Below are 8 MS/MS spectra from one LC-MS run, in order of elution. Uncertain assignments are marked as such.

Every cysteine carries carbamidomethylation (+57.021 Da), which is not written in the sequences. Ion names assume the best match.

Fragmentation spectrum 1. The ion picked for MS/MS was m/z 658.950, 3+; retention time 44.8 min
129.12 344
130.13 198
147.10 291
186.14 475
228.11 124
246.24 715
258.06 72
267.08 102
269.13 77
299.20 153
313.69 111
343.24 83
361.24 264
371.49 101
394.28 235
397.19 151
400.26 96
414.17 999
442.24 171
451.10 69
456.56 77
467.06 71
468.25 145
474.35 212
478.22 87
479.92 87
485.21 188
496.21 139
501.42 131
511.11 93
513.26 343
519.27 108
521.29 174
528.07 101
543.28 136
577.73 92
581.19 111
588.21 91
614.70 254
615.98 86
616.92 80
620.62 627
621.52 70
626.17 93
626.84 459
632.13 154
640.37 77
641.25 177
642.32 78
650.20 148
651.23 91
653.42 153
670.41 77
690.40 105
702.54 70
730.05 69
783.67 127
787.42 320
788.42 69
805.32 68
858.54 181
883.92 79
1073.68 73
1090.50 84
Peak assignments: 129.12 y1-H2O, 147.10 y1, 269.13 b2-NH3, 394.28 y7++, 474.35 b4, 501.42 y13+++, 521.29 y5, 543.28 b5-H3PO4, 615.98 y16+++, 641.25 b5, 642.32 b5 M+1, 650.20 y6, 690.40 b6-H3PO4, 702.54 y13-H3PO4++, 787.42 y7, 858.54 y8, 1073.68 y10, 1090.50 b10-H3PO4
Peptide: ERTSS[Phospho]FNNTAHETGSEK
Confidence in the match: 0.65
Not ruled out: ERTSSFNNT[Phospho]AHETGSEK - 0.15; ERTS[Phospho]SFNNTAHETGSEK - 0.10; ERT[Phospho]SSFNNTAHETGSEK - 0.05
The site of the modification is ambiguous.
Measured neutral mass: 1973.828 Da

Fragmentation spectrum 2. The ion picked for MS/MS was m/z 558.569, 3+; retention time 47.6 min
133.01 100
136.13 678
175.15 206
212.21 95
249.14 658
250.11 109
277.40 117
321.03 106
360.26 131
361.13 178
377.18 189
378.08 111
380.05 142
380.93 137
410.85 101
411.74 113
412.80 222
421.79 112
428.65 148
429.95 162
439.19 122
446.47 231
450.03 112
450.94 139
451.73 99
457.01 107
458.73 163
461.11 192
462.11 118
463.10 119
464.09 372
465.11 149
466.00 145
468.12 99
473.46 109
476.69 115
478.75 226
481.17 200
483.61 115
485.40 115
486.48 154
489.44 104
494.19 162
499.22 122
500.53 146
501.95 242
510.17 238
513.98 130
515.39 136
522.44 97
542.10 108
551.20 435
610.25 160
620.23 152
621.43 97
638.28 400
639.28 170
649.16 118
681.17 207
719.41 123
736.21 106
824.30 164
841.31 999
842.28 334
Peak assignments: 175.15 y1, 377.18 y3, 412.80 b9-H3PO4++, 464.09 y4, 465.11 y4 M+1, 494.19 b5-H3PO4, 551.20 y5, 620.23 y6-H2O, 638.28 y6, 639.28 y6 M+1, 649.16 b6 or b13++, 736.21 b7
Peptide: SS[Phospho]SHIGSVSNSSSSDR
Confidence in the match: 0.40
Not ruled out: S[Phospho]SSHIGSVSNSSSSDR - 0.30; SSS[Phospho]HIGSVSNSSSSDR - 0.25
The site of the modification is ambiguous.
Measured neutral mass: 1672.685 Da

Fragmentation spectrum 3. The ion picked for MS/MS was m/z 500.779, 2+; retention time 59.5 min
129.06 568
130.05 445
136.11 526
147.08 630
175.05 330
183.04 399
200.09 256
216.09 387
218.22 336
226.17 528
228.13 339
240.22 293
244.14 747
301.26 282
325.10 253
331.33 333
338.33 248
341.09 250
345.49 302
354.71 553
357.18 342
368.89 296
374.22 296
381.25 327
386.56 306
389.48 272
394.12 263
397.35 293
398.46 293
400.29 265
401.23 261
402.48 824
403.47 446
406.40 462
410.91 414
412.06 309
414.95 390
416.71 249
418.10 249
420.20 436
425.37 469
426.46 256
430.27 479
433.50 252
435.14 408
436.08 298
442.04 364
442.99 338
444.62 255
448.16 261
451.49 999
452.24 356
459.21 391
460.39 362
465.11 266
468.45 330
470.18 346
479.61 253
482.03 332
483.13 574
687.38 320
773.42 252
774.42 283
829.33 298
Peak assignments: 129.06 y1-H2O, 147.08 y1, 200.09 a2 or y2-H2O, 218.22 y2, 228.13 b2, 325.10 b4-NH3, 331.33 y3, 430.27 y4, 773.42 y8
Peptide: INGGDNVLAK
Confidence in the match: 0.90
Calculated mass: 999.5349 Da; Cleavages seen: 5 of 9; Measured neutral mass: 999.543 Da

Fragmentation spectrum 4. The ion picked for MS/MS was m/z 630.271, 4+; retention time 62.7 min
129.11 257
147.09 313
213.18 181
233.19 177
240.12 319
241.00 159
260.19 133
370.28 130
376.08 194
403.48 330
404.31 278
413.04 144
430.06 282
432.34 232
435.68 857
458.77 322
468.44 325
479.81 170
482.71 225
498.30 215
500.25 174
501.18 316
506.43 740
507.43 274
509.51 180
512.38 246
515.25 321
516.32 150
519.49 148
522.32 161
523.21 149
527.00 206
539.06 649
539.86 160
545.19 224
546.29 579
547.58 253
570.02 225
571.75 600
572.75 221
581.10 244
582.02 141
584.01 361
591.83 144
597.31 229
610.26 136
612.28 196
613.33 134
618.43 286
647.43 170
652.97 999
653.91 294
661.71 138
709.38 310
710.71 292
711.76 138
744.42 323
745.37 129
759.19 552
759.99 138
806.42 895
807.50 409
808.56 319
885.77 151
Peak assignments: 129.11 a1 or y1-H2O, 147.09 y1, 376.08 y3, 501.18 b12+++ or b5, 515.25 b9++, 546.29 y5, 584.01 b10++, 612.28 b6-NH3, 618.43 b11-H3PO4++, 709.38 y6, 744.42 b7, 806.42 y7, 807.50 y7 M+1
Peptide: RISSGQDERHS[Phospho]S[Phospho]PDPYGINDK
Confidence in the match: 0.90
Calculated mass: 2517.0323 Da; Cleavages seen: 8 of 20; Measured neutral mass: 2517.055 Da

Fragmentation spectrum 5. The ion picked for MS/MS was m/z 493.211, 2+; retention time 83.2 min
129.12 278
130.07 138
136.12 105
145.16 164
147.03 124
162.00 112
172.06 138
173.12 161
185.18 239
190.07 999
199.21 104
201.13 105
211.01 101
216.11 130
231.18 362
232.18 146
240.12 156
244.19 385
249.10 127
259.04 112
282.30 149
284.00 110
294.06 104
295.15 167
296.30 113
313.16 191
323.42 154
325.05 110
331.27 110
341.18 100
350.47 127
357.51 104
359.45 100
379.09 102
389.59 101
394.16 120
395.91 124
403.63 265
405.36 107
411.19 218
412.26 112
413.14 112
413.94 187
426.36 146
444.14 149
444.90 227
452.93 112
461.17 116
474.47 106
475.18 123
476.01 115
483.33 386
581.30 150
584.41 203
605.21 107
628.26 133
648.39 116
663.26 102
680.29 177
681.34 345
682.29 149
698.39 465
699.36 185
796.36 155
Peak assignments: 129.12 y1-H2O, 147.03 y1, 162.00 a1, 190.07 b1, 244.19 y2, 313.16 y3-H3PO4, 394.16 y3-NH3, 411.19 y3, 426.36 y4-H3PO4, 483.33 y5-H3PO4, 581.30 y5, 584.41 y6-H3PO4, 682.29 y6, 698.39 y7-H3PO4, 699.36 y7-H3PO4 M+1, 796.36 y7
Peptide: [Acetyl]-M[Oxidation]NTGIS[Phospho]PK
Confidence in the match: 0.99
Calculated mass: 984.3987 Da; Cleavages seen: 6 of 7; Measured neutral mass: 984.407 Da

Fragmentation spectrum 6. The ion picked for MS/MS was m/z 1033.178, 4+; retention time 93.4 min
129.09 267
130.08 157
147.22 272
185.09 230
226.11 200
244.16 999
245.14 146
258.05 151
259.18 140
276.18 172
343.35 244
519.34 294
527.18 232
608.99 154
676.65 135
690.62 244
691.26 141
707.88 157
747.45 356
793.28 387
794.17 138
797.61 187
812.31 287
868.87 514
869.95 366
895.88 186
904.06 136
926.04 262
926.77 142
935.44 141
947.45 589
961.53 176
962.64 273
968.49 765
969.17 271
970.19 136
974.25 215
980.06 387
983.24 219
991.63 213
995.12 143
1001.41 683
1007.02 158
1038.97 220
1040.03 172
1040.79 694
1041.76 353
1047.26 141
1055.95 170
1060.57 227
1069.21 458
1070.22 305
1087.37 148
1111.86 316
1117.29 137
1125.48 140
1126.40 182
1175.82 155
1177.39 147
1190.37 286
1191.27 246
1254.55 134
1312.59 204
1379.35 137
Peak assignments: 129.09 y1-H2O or a1, 147.22 y1, 244.16 y2, 343.35 y3, 608.99 b10++, 690.62 b11++, 747.45 b12++, 868.87 b14++, 926.04 b15++, 983.24 b16++, 1040.79 b17++, 1069.21 b18++, 1125.48 b19++, 1190.37 b20++
Peptide: RNPELTRGEYYNQDNNDGLEEDES[Phospho]ES[Phospho]EQEADVPK
Confidence in the match: 0.90
Calculated mass: 4128.6383 Da; Cleavages seen: 13 of 33; Measured neutral mass: 4128.683 Da

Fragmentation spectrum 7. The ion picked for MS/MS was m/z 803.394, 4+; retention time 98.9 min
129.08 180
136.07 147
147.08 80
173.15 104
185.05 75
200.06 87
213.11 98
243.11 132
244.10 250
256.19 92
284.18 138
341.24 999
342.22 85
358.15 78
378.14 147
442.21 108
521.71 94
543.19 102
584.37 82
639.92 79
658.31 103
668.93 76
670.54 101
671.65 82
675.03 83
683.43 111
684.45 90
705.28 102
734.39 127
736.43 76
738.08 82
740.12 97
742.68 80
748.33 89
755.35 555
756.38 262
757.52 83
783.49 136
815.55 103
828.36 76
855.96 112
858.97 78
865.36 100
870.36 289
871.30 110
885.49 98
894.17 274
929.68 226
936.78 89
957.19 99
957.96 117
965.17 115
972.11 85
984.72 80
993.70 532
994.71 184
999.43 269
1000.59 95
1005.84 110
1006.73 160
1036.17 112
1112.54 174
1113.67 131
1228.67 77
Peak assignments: 129.08 y1-H2O, 136.07 imm(Y), 147.08 y1, 200.06 b2, 244.10 y2, 341.24 y3, 378.14 y7++, 442.21 y4, 543.19 y5, 658.31 y6, 683.43 b12++, 740.12 b13++, 755.35 y7, 756.38 y7 M+1, 783.49 b14++, 855.96 b15-H2O++, 865.36 b15++, 870.36 y8, 871.30 y8 M+1, 929.68 b16++, 965.17 b17++, 993.70 b18++, 999.43 y9, 1000.59 y9 M+1, 1112.54 y10, 1113.67 y10 M+1
Peptide: AKPWSTDENQAHISYEAGILEDPDTTPPK
Confidence in the match: 0.99
Calculated mass: 3209.5153 Da; Cleavages seen: 18 of 28; Measured neutral mass: 3209.547 Da

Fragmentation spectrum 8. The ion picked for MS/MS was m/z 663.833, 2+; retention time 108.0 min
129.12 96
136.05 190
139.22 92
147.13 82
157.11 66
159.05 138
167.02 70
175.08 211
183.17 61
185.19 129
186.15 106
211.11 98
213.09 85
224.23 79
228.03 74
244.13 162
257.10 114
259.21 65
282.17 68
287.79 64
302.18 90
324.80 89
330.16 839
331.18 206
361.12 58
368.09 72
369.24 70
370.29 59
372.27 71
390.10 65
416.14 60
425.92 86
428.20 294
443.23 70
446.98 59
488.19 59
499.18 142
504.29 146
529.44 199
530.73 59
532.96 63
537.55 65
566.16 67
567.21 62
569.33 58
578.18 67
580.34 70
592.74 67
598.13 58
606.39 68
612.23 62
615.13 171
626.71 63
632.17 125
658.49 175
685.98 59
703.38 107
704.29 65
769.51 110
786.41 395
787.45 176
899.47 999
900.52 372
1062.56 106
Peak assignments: 136.05 imm(Y), 157.11 y1-H2O, 167.02 b2-H3PO4, 175.08 y1, 330.16 b3-H3PO4, 428.20 b3, 443.23 b4-H3PO4, 529.44 y4, 580.34 y9++, 615.13 parent-H3PO4++, 658.49 y5, 786.41 y6, 787.45 y6 M+1, 899.47 y7, 900.52 y7 M+1, 1062.56 y8
Peptide: S[Phospho]PYLQEQLIR
Confidence in the match: 0.99
Calculated mass: 1325.6381 Da; Cleavages seen: 7 of 9; Measured neutral mass: 1325.651 Da

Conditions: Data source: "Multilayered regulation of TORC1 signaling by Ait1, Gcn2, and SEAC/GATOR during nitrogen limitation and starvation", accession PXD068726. Taxonomy: Saccharomyces cerevisiae. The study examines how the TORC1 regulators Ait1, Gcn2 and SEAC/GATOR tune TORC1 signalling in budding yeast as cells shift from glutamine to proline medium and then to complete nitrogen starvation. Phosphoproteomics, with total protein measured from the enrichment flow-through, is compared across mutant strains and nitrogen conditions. Cleavage enzyme: trypsin. For these measurements the instrument was Orbitrap Fusion Lumos. Fragments were measured at unit resolution, so match them within 0.5 m/z.